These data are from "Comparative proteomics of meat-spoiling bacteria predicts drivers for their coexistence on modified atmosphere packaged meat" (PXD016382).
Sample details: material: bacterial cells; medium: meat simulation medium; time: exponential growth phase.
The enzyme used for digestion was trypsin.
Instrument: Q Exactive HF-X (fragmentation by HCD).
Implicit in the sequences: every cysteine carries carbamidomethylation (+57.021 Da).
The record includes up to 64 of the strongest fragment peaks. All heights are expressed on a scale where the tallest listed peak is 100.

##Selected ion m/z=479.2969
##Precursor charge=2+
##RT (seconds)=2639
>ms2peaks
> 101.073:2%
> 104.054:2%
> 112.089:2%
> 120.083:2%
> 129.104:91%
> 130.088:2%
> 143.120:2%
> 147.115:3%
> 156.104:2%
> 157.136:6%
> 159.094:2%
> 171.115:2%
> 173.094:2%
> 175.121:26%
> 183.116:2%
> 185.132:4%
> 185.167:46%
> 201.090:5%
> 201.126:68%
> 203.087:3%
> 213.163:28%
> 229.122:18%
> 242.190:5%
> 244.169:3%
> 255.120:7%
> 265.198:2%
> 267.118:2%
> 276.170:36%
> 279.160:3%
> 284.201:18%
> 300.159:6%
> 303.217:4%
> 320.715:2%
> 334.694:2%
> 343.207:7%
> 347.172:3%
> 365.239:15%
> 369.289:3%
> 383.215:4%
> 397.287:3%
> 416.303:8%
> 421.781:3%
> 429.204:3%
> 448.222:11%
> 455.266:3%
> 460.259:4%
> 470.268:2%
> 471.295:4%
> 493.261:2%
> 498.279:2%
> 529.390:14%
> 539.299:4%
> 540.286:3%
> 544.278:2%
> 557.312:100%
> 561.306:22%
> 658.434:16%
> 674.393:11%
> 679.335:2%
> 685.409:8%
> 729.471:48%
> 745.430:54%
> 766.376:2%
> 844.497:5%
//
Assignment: IVAILGDTR
Estimated confidence: 0.98
Molecular formula: C42H76N12O13 | Theoretical neutral mass: 956.5655 Da | Precursor mass error: +14.4 ppm | Matched intensity: 34% | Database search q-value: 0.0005 | Species: Carnobacterium divergens | Residues the ladder does not order: G6-D7
Identified fragments: 175.121 y1 | 276.170 y2 | 448.222 y4 | 561.306 y5 | 674.393 y6 | 745.430 y7 | 844.497 y8 | 213.163 b2 | 284.201 b3 | 397.287 b4 | 544.278 y5-NH3 | 185.167 a2 | 369.289 a4 | 112.089 R-NH3 immonium